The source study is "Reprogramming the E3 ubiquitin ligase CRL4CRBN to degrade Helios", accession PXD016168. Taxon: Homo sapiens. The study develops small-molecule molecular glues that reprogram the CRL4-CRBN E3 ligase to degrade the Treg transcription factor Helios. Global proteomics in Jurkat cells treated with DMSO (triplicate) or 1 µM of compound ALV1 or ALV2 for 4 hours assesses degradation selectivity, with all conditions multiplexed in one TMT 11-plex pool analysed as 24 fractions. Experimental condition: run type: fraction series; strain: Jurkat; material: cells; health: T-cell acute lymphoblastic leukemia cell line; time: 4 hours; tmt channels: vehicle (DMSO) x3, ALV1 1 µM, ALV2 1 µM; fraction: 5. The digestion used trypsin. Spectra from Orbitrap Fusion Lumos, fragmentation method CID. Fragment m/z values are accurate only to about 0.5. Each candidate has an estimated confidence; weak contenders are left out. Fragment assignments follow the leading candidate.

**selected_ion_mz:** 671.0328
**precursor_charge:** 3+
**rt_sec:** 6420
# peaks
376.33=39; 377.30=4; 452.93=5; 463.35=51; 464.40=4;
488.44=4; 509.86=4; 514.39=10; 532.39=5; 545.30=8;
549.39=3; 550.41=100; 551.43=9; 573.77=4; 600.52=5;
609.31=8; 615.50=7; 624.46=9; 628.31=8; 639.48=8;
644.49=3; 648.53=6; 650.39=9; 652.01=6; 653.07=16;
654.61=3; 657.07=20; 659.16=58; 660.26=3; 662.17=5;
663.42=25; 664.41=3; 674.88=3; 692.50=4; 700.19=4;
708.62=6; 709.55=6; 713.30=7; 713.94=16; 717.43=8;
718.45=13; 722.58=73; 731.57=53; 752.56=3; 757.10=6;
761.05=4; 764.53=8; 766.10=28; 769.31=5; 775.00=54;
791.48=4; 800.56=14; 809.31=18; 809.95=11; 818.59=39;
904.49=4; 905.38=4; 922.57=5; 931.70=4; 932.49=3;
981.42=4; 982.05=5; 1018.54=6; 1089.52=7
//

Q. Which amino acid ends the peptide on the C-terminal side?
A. K = lysine.

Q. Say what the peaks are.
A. 376.33 y1 +K[+229.1629]; 463.35 y2 +S; 550.41 y3 +S; 663.42 y4 +L; 764.53 y5 +T; 922.57 y7 +GT; 791.48 b6; 1018.54 b8 +NI; 509.86 b8++; 1089.52 b9 +A; 624.46 b11++ +GT; 674.88 b12++ +T; 731.57 b13++ +L; 775.00 b14++ +S; 818.59 b15++ +S; 532.39 y3-H2O; 722.58 b13-H2O++; 766.10 b14-H2O++; 377.30 y1 iso1; 464.40 y2 iso1; 551.43 y3 iso1; 664.41 y4 iso1

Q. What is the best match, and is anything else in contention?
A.
- FRQDLMNIAGTTLSSK[+229.1629] - secure

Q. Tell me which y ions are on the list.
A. y1, y2, y3, y4, y5 and y7.